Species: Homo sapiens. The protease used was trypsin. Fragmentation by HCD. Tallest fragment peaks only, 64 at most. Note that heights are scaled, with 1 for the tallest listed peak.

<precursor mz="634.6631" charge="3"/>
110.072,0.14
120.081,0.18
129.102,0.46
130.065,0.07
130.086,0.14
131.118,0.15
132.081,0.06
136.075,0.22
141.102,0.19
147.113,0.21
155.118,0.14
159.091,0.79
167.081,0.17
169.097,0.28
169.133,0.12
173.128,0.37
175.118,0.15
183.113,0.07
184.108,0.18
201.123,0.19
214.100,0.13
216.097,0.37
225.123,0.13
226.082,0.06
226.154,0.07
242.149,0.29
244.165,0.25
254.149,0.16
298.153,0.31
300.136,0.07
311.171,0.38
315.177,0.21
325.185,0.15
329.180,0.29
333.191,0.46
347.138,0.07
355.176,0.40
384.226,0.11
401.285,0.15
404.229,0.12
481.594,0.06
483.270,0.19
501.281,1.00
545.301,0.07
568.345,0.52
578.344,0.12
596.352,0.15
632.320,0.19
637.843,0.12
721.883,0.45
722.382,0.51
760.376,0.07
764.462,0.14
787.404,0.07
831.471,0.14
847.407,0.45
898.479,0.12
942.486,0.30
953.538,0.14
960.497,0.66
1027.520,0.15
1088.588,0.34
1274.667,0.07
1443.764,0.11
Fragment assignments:
* 147.113 = y1 +K
* 333.191 = y2 +W
* 404.229 = y3 +A
* 501.281 = y4 +P
* 632.320 = y5 +M
* 760.376 = y6 +Q
* 847.407 = y7 +S
* 960.497 = y8 +L
* 129.102 = y1-H2O
* 130.086 = y1-NH3
* 483.270 = y4-H2O
* 300.136 = int. MPA
* 311.171 = int. KAE-H2O
* 329.180 = int. KAE
* 347.138 = int. SQM
* 355.176 = int. PAW
* 159.091 = imm W
Proposed peptide: [+43.0058]-EKAERERLSQMPAWK
Est. probability: 90%
Elemental formula: C81H132N26O25S; Calculated monoisotopic mass: 1900.9578 Da; Error: +5.1 ppm; Matched intensity: 41%; From protein: Phostensin (PPP1R18, Q6NYC8); Species: Homo sapiens; Observed mass: 1900.967 Da